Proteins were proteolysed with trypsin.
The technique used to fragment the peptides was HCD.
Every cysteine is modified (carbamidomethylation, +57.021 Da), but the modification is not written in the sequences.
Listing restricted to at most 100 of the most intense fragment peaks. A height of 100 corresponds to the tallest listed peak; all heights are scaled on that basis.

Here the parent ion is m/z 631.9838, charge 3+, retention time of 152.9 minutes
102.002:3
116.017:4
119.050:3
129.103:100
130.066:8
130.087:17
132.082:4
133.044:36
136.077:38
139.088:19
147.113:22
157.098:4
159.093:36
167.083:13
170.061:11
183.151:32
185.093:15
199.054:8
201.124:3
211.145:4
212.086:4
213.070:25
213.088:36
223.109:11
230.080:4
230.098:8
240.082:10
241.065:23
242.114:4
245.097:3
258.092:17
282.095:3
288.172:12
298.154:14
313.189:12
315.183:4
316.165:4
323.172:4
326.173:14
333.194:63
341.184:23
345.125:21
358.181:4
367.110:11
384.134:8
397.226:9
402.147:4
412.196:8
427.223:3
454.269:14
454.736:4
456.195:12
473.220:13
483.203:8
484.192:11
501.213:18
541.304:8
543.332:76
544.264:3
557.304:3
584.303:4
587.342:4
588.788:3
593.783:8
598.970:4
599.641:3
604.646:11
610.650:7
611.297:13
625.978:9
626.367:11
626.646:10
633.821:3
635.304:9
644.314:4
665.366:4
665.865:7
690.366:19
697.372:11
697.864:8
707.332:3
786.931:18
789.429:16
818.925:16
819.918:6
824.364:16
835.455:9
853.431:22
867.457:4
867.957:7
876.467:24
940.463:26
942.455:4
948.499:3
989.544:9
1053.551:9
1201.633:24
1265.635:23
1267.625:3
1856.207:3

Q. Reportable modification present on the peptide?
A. Yes, this peptide carries oxidation on M12.

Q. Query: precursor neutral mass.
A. Computed: 1892.930 Da. Method: (m/z − 1.00728) × 3.

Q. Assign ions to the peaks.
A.
- y1 +K, 147.113
- y2 +W, 333.194
- y4 +PI, 543.332
- y5 +M(ox), 690.366
- y6 +Y, 853.431
- y6²⁺, 427.223
- y7 +S, 940.463
- y8 +L, 1053.551
- y10 +PD, 1265.635
- y11²⁺ +K, 697.372
- y14²⁺ +SGV, 818.925
- y15²⁺ +P, 867.457
- b2 +CP, 258.092
- b3 +S, 345.125
- b4 +G, 402.147
- b5 +V, 501.213
- y1-H2O, 129.103
- y1-NH3, 130.087
- y2-H2O, 315.183
- y2-NH3, 316.165
- y5-CH4SO, 626.367
- y6-CH4SO, 789.429
- y7-CH4SO, 876.467
- y8-CH4SO, 989.544
- y10-CH4SO, 1201.633
- y11-CH4SO²⁺, 665.366
- y14-CH4SO²⁺, 786.931
- y15-CH4SO²⁺, 835.455
- b2-H2O, 240.082
- b4-H2O, 384.134
- b5-H2O, 483.203
- b6-H2O, 611.297
- b8-NH3, 824.364
- b8-H2O²⁺, 412.196
- b11-H2O²⁺, 593.783
- a1, 133.044
- a2, 230.098
- a5, 473.220
- prec-CH4SO³⁺, 610.650
- prec-H2O³⁺, 625.978
- internal-GV, 157.098
- internal-PS-H2O, 167.083
- internal-PI-CO, 183.151
- internal-PS, 185.093
- internal-LS, 201.124
- internal-PI, 211.145
- internal-PD, 213.088
- internal-PSG, 242.114
- internal-M(ox)P, 245.097
- internal-PDL, 326.173
- internal-KPD, 341.184
- internal-M(ox)PI, 358.181
- internal-PIW, 397.226
- internal-KPDL, 454.269
- internal-M(ox)PIW, 544.264
- Imm-Y, 136.077
- Imm-W, 159.093
- y15²⁺ 13C, 867.957

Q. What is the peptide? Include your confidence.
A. CPSGVKPDLSYM(ox)PIWK
ID confidence: very strong

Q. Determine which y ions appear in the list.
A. y1, y2, y4, y5, y6, y7, y8, y10, y11, y14 and y15.